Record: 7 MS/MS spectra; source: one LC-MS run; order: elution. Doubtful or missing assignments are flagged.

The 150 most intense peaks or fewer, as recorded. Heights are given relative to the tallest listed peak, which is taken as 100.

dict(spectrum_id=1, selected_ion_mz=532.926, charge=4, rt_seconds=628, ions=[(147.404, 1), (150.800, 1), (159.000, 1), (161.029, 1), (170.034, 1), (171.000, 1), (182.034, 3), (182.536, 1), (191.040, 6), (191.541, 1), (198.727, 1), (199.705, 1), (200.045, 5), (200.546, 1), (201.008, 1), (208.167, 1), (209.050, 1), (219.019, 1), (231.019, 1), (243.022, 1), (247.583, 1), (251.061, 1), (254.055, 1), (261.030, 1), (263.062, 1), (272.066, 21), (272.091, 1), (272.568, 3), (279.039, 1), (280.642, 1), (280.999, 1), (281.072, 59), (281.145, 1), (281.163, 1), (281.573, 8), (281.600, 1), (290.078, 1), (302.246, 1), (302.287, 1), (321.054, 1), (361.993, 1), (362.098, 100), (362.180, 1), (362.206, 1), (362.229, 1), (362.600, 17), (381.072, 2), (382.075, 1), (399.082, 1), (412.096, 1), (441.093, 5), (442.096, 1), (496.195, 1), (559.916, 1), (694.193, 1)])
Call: none found

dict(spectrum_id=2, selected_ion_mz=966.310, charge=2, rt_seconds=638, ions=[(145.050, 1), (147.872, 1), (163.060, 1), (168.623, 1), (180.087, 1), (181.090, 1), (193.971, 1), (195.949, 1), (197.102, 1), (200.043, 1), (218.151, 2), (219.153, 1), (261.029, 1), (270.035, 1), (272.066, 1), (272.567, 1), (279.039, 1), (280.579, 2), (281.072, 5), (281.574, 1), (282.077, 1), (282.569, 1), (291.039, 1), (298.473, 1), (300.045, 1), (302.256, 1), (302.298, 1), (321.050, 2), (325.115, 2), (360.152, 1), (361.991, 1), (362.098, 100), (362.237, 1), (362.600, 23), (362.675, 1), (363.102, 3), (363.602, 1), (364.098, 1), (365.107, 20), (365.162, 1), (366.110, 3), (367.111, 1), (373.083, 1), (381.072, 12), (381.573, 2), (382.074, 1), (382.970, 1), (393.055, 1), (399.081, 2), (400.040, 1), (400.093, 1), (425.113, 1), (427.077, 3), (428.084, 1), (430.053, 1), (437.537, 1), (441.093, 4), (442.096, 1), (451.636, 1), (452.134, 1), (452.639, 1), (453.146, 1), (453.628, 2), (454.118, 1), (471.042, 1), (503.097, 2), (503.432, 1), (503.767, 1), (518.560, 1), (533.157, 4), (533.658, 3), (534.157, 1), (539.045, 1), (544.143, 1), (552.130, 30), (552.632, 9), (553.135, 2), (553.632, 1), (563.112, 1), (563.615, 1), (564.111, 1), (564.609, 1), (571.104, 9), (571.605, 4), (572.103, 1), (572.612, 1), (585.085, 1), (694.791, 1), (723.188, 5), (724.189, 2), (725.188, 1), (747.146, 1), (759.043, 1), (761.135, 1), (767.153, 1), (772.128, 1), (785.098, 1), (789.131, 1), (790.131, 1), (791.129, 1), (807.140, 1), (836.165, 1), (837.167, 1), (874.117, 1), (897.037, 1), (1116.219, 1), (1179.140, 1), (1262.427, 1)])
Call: not identified

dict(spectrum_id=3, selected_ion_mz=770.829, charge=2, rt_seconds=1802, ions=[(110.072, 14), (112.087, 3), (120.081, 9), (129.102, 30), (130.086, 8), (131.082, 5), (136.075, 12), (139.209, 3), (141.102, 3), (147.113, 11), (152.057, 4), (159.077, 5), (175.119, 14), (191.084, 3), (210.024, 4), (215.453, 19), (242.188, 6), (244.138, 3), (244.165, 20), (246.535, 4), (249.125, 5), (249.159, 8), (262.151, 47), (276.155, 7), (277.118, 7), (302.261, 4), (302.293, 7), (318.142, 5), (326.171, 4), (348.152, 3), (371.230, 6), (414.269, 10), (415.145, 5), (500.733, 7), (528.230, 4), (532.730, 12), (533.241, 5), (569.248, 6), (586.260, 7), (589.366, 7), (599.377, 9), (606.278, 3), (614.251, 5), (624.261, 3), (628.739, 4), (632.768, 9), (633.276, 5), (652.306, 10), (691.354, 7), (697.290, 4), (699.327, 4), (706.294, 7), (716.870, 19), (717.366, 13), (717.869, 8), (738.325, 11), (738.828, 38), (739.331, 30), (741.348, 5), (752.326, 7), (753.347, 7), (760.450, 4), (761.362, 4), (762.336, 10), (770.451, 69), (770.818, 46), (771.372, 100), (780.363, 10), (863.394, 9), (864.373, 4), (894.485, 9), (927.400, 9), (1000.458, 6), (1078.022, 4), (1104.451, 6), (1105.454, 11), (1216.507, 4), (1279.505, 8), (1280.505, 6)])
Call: FEAEHM[Oxidation]QGFADSR
Match confidence: firm, 99%
Peaks accounted for: y1 175.119 | y2 262.151 | y6 652.306 | y7 780.363 | y8 927.400 | y9++ 532.730 | y11++ 632.768 | y12++ 697.290 | b2 277.118 | b3 348.152 | b5 614.251 | b11 1279.505 | y2-H2O 244.138 | y6-NH3++ 318.142 | y8-CH4SO 863.394 | y9-CH4SO 1000.458 | y9-CH4SO++ 500.733 | y11-NH3++ 624.261 | a2 249.125 | a5 586.260 | p-CH4SO++ 738.828 | imm(H) 110.072 | imm(R-NH3) 112.087 | imm(F) 120.081 | y11++ iso1 633.276 | p-CH4SO++ iso1 739.331 | b11 iso1 1280.505

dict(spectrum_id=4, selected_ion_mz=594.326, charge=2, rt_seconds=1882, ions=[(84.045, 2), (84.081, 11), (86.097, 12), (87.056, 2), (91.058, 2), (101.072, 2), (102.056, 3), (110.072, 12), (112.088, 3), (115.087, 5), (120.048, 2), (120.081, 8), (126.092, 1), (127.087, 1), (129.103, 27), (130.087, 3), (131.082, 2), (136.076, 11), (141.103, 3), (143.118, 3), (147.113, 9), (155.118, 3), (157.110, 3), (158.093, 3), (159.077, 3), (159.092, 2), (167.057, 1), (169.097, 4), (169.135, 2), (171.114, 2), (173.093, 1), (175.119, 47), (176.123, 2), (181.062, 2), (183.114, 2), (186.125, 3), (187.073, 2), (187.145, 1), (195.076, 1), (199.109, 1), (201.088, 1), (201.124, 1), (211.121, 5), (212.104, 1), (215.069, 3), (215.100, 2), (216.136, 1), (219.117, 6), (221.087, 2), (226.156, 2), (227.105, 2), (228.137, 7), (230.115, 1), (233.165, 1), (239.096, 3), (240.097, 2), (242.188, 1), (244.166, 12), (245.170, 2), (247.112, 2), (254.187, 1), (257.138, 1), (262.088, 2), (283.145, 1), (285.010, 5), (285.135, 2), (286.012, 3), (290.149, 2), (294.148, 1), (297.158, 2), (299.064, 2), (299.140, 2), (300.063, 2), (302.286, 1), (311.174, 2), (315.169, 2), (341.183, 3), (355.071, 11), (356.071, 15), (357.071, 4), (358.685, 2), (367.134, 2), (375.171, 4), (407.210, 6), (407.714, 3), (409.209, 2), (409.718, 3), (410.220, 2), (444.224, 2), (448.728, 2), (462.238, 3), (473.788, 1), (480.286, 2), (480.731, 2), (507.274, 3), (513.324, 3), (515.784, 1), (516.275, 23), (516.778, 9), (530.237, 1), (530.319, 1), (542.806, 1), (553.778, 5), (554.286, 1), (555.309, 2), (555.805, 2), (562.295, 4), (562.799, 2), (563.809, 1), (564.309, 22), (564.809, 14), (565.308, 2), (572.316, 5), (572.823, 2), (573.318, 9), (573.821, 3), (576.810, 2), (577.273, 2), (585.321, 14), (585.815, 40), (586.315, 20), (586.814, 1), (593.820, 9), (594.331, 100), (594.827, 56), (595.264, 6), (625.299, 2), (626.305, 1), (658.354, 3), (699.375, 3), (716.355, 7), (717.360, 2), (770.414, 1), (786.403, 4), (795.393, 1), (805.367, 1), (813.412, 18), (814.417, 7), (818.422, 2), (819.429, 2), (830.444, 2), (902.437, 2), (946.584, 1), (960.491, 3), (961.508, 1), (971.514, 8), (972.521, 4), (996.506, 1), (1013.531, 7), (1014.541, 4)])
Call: no peptide assigned

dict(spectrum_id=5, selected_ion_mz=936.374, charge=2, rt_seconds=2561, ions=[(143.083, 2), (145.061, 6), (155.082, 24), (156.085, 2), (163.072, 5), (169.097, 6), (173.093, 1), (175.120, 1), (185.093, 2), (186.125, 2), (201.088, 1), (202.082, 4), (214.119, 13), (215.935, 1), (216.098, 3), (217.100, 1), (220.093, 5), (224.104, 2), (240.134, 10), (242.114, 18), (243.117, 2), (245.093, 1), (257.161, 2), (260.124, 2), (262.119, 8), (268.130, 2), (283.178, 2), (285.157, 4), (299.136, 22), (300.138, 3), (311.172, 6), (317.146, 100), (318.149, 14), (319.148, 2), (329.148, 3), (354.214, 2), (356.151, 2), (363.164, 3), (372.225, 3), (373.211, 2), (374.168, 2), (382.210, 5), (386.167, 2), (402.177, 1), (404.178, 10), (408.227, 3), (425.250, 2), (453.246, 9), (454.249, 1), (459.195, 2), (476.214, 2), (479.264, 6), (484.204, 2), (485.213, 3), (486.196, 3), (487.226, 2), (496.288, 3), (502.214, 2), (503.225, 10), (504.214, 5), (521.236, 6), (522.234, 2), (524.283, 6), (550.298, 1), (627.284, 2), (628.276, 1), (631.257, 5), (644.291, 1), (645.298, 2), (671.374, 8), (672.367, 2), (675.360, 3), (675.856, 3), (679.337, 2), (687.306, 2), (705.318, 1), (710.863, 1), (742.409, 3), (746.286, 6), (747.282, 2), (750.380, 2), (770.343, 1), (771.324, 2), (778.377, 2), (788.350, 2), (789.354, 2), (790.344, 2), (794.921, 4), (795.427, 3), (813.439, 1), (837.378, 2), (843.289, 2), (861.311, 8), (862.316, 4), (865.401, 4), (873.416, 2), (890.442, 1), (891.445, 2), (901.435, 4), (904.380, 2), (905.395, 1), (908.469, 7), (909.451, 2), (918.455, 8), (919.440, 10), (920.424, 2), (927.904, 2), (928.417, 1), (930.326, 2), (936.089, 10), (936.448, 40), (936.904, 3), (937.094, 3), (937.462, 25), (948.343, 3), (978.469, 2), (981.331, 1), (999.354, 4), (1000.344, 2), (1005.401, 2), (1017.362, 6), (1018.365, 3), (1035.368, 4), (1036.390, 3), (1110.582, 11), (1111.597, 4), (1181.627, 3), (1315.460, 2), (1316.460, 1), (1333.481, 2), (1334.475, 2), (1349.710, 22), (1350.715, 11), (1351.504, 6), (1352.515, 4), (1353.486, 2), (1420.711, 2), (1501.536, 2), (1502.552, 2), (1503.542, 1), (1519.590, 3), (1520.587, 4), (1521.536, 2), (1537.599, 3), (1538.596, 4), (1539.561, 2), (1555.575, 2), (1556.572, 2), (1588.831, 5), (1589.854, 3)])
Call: FNTGTPSTSEEDDSSPGSG
Match confidence: good, 90%
Peaks accounted for: y2 163.072 | y3 220.093 | y4 317.146 | y5 404.178 | y14 1351.504 | b2 262.119 | b3 363.164 | b5 521.236 | b7 705.318 | y2-H2O 145.061 | y3-H2O 202.082 | y4-H2O 299.136 | y5-H2O 386.167 | b2-NH3 245.093 | b4-H2O 402.177 | b5-H2O 503.225 | b5-NH3 504.214 | b7-H2O 687.306 | b15-H2O 1537.599 | int. SPG-H2O 224.104 | int. SPG 242.114 | int. TGT 260.124 | int. SSPG 329.148 | int. NTGT 374.168 | int. PSTSE 502.214 | int. PSTSEE 631.257 | int. SPG iso1 243.117 | y4-H2O iso1 300.138 | y4 iso1 318.149 | y14 iso1 1352.515 | b15-H2O iso1 1538.596

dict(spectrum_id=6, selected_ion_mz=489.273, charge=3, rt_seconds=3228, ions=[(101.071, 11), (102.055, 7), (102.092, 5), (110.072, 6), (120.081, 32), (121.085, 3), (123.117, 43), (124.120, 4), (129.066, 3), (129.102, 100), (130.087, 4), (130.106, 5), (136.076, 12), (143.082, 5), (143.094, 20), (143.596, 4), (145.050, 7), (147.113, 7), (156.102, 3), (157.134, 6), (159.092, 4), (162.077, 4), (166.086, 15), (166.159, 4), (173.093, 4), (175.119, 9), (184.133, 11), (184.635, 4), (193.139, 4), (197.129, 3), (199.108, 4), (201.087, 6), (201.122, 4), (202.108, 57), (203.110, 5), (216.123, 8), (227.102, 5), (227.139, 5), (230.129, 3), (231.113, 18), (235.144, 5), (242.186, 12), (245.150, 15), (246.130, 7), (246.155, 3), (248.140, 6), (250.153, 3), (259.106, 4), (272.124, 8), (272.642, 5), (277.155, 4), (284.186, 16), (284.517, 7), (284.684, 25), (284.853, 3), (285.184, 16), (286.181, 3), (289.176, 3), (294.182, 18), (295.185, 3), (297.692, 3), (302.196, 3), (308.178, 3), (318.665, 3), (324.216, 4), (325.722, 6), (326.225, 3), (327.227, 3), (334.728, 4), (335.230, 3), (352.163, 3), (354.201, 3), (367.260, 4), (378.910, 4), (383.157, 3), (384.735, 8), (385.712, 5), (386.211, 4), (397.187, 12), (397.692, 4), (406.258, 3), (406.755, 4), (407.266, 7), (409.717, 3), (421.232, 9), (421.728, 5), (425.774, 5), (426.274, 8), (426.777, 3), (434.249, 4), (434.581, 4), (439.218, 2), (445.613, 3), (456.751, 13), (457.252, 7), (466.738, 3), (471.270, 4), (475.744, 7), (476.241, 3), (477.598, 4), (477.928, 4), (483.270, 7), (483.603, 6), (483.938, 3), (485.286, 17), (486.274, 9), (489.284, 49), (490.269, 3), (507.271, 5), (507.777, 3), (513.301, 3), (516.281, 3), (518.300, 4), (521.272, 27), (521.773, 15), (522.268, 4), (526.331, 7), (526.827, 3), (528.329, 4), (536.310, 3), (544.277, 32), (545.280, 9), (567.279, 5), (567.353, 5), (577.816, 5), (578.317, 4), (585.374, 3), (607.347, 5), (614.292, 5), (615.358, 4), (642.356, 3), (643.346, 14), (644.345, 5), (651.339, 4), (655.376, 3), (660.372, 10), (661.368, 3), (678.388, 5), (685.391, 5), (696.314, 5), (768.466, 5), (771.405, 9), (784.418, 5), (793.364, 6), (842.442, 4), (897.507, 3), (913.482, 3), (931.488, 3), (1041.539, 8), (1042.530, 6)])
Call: KSRTLTQDEIFK
Match confidence: fair, 75%
Peaks accounted for: y1 147.113 | y2 294.182 | y3 407.266 | y4 536.310 | y5 651.339 | y1-H2O 129.102 | y1-NH3 130.087 | y2-NH3 277.155 | y4-H2O 518.300 | b2-NH3 199.108 | b5-H2O++ 284.684 | b8-NH3 913.482 | b8-H2O++ 456.751 | b9-H2O 1041.539 | b9-H2O++ 521.272 | b10-H2O++ 577.816 | p-H2O+++ 483.270 | imm(Q) 101.071 | imm(E) 102.055 | imm(F) 120.081 | imm(F) iso1 121.085 | y1-H2O iso1 130.106 | b5-H2O++ iso1 285.184 | y2 iso1 295.185 | b8-H2O++ iso1 457.252 | p-H2O+++ iso1 483.603 | p-H2O+++ iso2 483.938 | b9-H2O++ iso1 521.773 | b10-H2O++ iso1 578.317

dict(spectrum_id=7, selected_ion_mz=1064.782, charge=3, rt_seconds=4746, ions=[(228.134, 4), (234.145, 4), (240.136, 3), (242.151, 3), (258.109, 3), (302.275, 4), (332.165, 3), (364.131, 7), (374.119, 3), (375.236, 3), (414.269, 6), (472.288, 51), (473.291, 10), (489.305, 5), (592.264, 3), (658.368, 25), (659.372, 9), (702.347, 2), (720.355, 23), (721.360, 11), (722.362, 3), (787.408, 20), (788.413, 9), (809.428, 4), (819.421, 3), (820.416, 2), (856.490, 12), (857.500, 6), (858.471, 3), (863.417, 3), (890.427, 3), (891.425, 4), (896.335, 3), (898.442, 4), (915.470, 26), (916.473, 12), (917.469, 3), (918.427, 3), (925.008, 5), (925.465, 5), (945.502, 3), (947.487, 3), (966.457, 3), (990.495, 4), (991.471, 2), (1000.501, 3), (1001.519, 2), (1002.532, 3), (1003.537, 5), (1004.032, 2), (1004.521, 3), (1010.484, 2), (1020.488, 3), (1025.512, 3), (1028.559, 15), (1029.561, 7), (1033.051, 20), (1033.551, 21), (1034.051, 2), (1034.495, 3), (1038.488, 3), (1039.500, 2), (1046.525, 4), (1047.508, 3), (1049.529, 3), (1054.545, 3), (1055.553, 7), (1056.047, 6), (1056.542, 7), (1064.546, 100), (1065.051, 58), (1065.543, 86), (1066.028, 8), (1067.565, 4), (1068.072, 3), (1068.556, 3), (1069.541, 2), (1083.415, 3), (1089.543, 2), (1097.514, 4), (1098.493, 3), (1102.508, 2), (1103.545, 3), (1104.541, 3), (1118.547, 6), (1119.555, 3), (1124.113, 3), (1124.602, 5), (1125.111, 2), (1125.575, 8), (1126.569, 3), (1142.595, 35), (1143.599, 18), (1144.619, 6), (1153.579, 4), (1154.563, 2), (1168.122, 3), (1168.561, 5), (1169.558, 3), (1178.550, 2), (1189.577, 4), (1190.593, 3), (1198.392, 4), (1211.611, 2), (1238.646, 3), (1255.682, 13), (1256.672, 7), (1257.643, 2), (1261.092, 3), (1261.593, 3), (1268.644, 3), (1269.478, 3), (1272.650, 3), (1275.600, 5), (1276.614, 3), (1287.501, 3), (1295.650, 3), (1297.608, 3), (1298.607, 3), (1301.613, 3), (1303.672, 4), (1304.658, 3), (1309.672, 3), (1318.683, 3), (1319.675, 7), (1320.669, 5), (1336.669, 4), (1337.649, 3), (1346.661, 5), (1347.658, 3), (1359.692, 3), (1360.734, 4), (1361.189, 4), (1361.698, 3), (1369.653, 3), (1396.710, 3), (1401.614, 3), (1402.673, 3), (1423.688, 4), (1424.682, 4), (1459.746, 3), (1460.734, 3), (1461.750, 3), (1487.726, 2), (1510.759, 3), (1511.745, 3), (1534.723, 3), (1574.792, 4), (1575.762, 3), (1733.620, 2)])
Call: unidentified

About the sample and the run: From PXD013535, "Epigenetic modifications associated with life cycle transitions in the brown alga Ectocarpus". Source species: Ectocarpus siliculosus. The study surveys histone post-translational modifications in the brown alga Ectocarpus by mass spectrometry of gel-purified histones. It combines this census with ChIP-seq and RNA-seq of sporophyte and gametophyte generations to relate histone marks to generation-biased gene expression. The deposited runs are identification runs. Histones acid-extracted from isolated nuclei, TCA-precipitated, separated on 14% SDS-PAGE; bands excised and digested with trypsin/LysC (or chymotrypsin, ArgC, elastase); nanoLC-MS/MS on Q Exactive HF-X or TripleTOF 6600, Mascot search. Experimental condition: strain: Ec32; material: histones from isolated nuclei; extract: acid-extracted histones, SDS-PAGE gel band, protease digest. Digestion enzyme: trypsin. Which instrument and fragmentation? Q Exactive HF-X and HCD.